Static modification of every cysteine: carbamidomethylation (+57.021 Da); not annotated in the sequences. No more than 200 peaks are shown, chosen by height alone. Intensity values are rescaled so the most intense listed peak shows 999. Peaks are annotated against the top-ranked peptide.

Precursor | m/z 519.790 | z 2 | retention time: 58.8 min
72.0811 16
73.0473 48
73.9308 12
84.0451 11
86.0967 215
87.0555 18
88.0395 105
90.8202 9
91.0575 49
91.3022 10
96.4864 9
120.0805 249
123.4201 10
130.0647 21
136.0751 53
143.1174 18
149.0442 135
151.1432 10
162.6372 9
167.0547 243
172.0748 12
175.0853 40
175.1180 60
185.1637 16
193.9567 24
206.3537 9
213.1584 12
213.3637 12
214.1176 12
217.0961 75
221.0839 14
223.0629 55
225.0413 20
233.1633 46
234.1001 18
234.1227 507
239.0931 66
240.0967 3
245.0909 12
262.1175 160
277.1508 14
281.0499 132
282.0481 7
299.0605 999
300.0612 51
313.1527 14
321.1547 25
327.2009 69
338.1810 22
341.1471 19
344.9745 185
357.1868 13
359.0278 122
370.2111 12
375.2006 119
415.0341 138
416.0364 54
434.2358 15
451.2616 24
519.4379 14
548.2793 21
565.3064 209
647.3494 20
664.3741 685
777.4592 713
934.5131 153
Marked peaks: 175.1180 [y1] | 338.1810 [y2] | 451.2616 [y3] | 565.3064 [y4] | 664.3741 [y5] | 777.4592 [y6] | 262.1175 [b2] | 375.2006 [b3] | 321.1547 [y2-NH3] | 434.2358 [y3-NH3] | 548.2793 [y4-NH3] | 647.3494 [y5-NH3] | 245.0909 [b2-NH3] | 357.1868 [b3-H2O] | 87.0555 [a1] | 234.1227 [a2] | 185.1637 [internal IV-CO] | 213.1584 [internal IV] | 214.1176 [internal VN] | 277.1508 [internal LY] | 327.2009 [internal IVN] | 72.0811 [imm. V] | 86.0967 [imm. L/I] | 120.0805 [imm. F] | 136.0751 [imm. Y]
Interpretation: NFIVNLYR
Match confidence: 99%
Competing matches: none in contention
Modifications: none
Backbone bonds with an ion: 6 of 7
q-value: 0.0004
Species: Paramecium tetraurelia
Residues the ladder does not order: N1-F2

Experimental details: The sample material stems from Paramecium tetraurelia. The protease used was trypsin. Measurements were performed with timsTOF Pro 2 as the instrument.